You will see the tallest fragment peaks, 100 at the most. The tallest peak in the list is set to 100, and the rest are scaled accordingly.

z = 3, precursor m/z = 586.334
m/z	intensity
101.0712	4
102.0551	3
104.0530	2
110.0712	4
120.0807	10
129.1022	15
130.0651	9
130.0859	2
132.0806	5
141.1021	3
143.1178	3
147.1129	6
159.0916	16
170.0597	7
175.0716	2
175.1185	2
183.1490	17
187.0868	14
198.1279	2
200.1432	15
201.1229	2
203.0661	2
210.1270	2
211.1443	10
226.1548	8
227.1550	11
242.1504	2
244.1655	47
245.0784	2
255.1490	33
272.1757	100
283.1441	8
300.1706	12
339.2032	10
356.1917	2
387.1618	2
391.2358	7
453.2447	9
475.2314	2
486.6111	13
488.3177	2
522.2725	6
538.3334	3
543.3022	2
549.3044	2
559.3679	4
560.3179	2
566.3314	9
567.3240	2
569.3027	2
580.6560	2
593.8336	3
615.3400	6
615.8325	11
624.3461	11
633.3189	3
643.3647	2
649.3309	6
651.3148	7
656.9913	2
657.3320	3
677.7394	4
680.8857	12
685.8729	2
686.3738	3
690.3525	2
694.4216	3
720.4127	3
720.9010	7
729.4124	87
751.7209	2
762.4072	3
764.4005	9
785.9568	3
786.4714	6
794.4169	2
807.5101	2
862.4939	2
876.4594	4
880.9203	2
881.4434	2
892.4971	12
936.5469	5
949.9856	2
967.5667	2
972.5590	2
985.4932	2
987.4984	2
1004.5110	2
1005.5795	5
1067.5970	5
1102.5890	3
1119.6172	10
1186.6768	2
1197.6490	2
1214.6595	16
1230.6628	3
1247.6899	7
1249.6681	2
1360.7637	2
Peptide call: WIPLQNLKLEMFPK
Confidence: 0.75
Alternative assignments: WIPLQNIKLEMFPK (0.20)
Leucine and isoleucine cannot be told apart here.
Peak assignments, taking the likeliest candidate: 147.1129 [y1+ +K], 244.1655 [y2+ +P], 391.2358 [y3+ +F], 522.2725 [y4+ +M], 651.3148 [y5+ +E], 764.4005 [y6+ +L], 892.4971 [y7+ +K], 1005.5795 [y8+ +L], 1119.6172 [y9+ +N], 560.3179 [y9++], 1247.6899 [y10+ +Q], 624.3461 [y10++], 1360.7637 [y11+ +L], 680.8857 [y11++], 729.4124 [y12++ +P], 486.6111 [y12+++], 785.9568 [y13++ +I], 300.1706 [b2+ +WI], 129.1022 [y1-H2O+], 130.0859 [y1-NH3+], 226.1548 [y2-H2O+], 1102.5890 [y9-NH3+], 1230.6628 [y10-NH3+], 615.3400 [y10-H2O++], 615.8325 [y10-NH3++], 720.4127 [y12-H2O++], 720.9010 [y12-NH3++], 272.1757 [a2+], 580.6560 [p-NH3+++], 183.1490 [int IP-CO], 211.1443 [int IP], 242.1504 [int LQ], 339.2032 [int PLQ], 356.1917 [int LQN], 453.2447 [int PLQN], 566.3314 [int PLQNL], 694.4216 [int PLQNLK], 101.0712 [imm Q], 102.0551 [imm E], 104.0530 [imm M], 120.0807 [imm F], 159.0916 [imm W]

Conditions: Organism: Akkermansia muciniphila ATCC BAA-835. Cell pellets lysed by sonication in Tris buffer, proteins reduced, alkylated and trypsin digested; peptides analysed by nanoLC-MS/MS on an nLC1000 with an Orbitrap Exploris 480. Protease: trypsin. Spectra were acquired by HCD fragmentation; the instrument was Orbitrap Exploris 480.